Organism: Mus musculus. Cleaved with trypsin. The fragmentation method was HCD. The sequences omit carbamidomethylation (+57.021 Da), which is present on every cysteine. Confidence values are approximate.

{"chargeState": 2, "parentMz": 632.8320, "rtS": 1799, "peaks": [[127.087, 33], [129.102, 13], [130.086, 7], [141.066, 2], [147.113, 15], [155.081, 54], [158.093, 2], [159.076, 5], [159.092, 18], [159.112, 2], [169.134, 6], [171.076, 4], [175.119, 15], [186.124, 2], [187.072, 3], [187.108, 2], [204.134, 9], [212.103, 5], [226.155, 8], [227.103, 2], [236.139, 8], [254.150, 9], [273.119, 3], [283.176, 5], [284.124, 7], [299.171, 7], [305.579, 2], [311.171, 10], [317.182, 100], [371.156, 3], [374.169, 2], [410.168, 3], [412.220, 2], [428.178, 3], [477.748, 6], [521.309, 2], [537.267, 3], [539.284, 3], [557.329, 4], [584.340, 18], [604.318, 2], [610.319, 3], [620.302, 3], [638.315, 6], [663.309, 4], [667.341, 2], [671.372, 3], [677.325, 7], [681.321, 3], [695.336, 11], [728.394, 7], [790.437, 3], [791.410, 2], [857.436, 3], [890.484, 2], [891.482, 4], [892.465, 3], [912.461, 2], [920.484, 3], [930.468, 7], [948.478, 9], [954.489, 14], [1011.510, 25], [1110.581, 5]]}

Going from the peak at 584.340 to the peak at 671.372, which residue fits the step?
Spacing 87.032 -> serine (S), residue mass 87.032.

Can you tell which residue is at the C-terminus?
Residue: lysine (K).

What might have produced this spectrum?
{"GPVGPEGSPGIP(+15.99)GK": "90%"}

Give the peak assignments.
y3 = 317.182, b2 = 155.081, a2 = 127.087, y11 = 1011.510, y6 = 584.340, y1 = 147.113, y10 = 954.489, y1-H2O = 129.102, b4 = 311.171, b3 = 254.150, b11 = 948.478, y2 = 204.134, a3 = 226.155, b3-H2O = 236.139, int. GPE = 284.124, y3-H2O = 299.171, b11-H2O = 930.468, y1-NH3 = 130.086, y8 = 728.394, y10++ = 477.748, a4 = 283.176, y12 = 1110.581, int. EG-CO = 159.076, b8-H2O = 663.309, int. P(+15.99)G = 171.076, y9 = 857.436, int. PEGS = 371.156, int. EG = 187.072, b8 = 681.321, y7 = 671.372, b6 = 537.267, a11 = 920.484, int. PE = 227.103, y2-H2O = 186.124, y2-NH3 = 187.108, y13++ = 604.318

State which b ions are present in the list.
b2, b3, b4, b6, b8 and b11.